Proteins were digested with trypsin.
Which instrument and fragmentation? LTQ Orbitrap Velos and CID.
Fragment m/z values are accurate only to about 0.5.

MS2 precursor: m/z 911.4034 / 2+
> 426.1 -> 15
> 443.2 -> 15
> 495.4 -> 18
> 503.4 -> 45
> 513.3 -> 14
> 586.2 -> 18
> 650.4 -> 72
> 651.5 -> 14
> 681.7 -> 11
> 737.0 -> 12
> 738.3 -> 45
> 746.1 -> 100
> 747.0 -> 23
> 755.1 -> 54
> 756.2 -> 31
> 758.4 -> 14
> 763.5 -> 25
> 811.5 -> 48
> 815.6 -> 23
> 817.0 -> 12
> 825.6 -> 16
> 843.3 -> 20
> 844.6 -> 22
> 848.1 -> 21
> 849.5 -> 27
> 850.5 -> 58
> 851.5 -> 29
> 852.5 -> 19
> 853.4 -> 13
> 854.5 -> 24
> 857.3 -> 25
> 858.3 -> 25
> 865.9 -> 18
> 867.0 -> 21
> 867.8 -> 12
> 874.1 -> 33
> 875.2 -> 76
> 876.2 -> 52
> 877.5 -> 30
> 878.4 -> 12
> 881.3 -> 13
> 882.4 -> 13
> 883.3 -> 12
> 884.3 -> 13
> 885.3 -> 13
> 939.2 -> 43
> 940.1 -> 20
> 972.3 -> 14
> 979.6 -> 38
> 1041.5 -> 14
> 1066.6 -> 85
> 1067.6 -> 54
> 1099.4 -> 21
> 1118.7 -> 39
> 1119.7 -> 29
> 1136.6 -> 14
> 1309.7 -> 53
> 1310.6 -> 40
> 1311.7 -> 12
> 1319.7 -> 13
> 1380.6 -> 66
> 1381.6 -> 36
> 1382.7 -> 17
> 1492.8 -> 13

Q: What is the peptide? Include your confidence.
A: EAIQAY[Phospho]SESLM[Oxidation]TSAPK [99%]

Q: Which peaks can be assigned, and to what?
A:
ion	m/z
y(8)^2	426.1
b(5)-H2O	495.4
y(5)	503.4
b(5)	513.3
y(6)	650.4
y(6)+i	651.5
b(6)-H2O	738.3
y(13)^2	755.1
y(7)	763.5
y(14)^2	811.5
b(7)	843.3
y(8)	850.5
y(8)+i	851.5
b(8)	972.3
y(9)	979.6
b(9)-H2O	1041.5
y(10)	1066.6
y(10)+i	1067.6
y(11)	1309.7
y(11)+i	1310.6
b(11)	1319.7
y(12)	1380.6
y(12)+i	1381.6

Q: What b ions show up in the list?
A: b5, b7, b8 and b11.